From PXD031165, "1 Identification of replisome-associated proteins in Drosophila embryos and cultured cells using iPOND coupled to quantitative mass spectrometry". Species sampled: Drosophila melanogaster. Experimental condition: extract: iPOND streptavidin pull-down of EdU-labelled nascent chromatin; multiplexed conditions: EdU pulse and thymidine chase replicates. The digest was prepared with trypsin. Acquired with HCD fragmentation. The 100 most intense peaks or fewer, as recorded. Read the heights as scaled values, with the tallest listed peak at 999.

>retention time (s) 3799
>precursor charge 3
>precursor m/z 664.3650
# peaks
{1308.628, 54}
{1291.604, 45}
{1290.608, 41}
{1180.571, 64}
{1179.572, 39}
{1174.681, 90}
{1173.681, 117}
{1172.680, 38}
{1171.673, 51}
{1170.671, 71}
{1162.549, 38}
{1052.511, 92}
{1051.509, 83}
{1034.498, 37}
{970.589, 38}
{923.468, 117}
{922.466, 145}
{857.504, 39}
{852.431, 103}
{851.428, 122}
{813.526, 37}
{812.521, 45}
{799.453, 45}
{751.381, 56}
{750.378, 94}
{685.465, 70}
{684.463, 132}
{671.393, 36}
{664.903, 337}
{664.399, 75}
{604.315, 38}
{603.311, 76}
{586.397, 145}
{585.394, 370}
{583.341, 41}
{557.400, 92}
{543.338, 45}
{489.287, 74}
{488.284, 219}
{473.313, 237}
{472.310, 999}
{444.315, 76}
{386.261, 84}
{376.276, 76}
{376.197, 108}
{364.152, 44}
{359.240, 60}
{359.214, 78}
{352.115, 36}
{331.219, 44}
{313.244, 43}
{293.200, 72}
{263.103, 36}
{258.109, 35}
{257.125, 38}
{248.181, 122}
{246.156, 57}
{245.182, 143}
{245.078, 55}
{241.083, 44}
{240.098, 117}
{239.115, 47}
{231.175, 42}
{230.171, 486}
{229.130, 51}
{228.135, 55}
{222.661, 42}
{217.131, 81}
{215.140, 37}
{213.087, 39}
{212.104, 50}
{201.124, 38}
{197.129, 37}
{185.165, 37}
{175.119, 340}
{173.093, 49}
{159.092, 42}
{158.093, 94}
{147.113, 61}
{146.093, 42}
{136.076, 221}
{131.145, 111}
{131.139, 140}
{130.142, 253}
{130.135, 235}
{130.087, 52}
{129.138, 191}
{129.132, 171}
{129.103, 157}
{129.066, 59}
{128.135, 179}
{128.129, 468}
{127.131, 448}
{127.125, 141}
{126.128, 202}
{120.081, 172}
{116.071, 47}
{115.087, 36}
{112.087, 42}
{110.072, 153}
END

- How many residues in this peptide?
  15 residues in total.

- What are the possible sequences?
  NK(tmt)IVQQEATFDELAR 99%

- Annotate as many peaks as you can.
  y1 = 175.12, y2 = 246.16, y3 = 359.24, y4 = 488.28, y5 = 603.31, y6 = 750.38, y7 = 851.43, y8 = 922.47, y9 = 1051.51, y10 = 1179.57, b2 = 472.31, b3 = 585.39, b3++ = 293.20, b4 = 684.46, b5 = 812.52, y1-NH3 = 158.09, y2-NH3 = 229.13, y10-NH3 = 1162.55, y11-NH3 = 1290.61, a2 = 444.32, a3 = 557.40, int(AT) = 173.09, int(VQ) = 228.14, int(QE-H2O) = 240.10, int(DE) = 245.08, int(QQ) = 257.13, int(QE) = 258.11, int(FD) = 263.10, int(TFD) = 364.15, R-NH3 immonium = 112.09, F immonium = 120.08, cleaved tag = 230.17, tag reporter = 126.13, tag reporter = 127.13, tag reporter = 127.13, tag reporter = 128.13, tag reporter = 128.14, tag reporter = 129.13, tag reporter = 129.14, tag reporter = 130.14, tag reporter = 130.14, tag reporter = 131.14, tag reporter = 131.15, cleaved tag iso1 = 231.18, b2 iso1 = 473.31, y4 iso1 = 489.29, b3 iso1 = 586.40, y5 iso1 = 604.32, b4 iso1 = 685.47, y6 iso1 = 751.38, b5 iso1 = 813.53, y7 iso1 = 852.43, y8 iso1 = 923.47, y9 iso1 = 1052.51, y11-NH3 iso1 = 1291.60